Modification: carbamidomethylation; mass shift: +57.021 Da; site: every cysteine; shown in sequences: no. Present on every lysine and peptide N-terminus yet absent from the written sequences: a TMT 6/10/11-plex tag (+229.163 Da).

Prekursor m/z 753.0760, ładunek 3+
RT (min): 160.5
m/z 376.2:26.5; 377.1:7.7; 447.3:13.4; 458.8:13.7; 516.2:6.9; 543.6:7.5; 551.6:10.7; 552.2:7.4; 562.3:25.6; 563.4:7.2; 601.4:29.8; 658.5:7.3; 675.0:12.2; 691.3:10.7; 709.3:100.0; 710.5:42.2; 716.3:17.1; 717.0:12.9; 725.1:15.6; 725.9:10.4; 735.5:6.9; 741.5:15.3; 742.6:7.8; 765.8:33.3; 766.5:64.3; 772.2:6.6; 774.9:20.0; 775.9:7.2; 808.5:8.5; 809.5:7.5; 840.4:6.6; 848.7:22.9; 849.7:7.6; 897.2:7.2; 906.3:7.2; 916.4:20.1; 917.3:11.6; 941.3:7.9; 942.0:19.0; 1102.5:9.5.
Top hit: TMSGPNVWVFTVFDAK
Estimated confidence: 0.90
Modifications: only the fixed ones
Precursor error: +1.9 ppm
Share of listed intensity explained: 64%
Observed mass: 2256.206 Da
Specificity: one end was not made by the enzyme
Order not shown by the fragments: T1-V7
Identified fragments: 709.3 = y4; 710.5 = y4 isotope; 765.8 = b12-H2O++; 601.4 = b9++; 376.2 = y1; 562.3 = y3; 848.7 = b13++; 916.4 = b7; 774.9 = b12++; 716.3 = b11-H2O++; 458.8 = b7++; 447.3 = y2; 675.0 = b10++; 917.3 = b7 isotope; 691.3 = y4-H2O; 1102.5 = b8; 808.5 = y5; 377.1 = y1 isotope; 552.2 = b8++; 563.4 = y3 isotope

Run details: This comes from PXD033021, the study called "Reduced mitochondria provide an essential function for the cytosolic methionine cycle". Sample origin: Paratrimastix pyriformis. The sample: material: cells; tmt channels: differential centrifugation subcellular fractions (LOPIT). Proteolysis was carried out with trypsin. The mass spectrometer used was Orbitrap Fusion, with CID as the fragmentation method. Fragment m/z values are accurate only to about 0.5.